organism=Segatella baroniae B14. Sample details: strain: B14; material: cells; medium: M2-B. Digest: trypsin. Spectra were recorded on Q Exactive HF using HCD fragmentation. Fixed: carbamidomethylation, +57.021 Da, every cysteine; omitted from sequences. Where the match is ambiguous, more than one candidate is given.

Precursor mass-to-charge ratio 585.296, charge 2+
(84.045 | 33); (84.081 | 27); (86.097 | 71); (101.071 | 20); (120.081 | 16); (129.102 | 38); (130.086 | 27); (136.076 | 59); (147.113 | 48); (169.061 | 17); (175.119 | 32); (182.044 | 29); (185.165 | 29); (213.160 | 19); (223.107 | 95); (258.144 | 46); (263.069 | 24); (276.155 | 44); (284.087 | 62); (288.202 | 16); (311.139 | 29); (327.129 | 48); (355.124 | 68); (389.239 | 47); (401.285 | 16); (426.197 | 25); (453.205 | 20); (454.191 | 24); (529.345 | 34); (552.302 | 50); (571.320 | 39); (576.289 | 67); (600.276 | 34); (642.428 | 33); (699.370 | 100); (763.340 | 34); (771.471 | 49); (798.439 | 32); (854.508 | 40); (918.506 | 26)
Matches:
1. QGDAVFYLEK: 0.99
Mods: none
Molecular formula: C54H80N12O17
Cleavages seen: 6 of 9
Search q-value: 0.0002
Protein: Uncharacterized protein (PBR_1728, D8DW07)
Location: 945-954
Precursor neutral mass: 1168.577 Da
Fragment annotation:
y(1) 147.113
y(2) 276.155
y(3) 389.239
y(4) 552.302
y(5) 699.370
y(6) 798.439
y(1)-H2O 129.102
y(1)-NH3 130.086
y(2)-H2O 258.144
b(2)-NH3 169.061
b(3)-NH3 284.087
b(4)-NH3 355.124
b(5)-H2O 453.205
b(5)-NH3 454.191
b(6)-H2O 600.276
b(7)-H2O 763.340
a(1) 101.071
parent-H2O++ 576.289
internal-FY 311.139
Imm-E-H2O 84.045
Imm-K-NH3 84.081
Imm-L/I 86.097
Imm-F 120.081
Imm-Y 136.076
Probable co-eluting peptide: SYM[Oxidation]ELQIIR, 2+, precursor 584.80. Ions: y(1) 175.119, y(2) 288.202, y(3) 401.285, y(4) 529.345, y(5) 642.428, y(6) 771.471, y(7) 918.506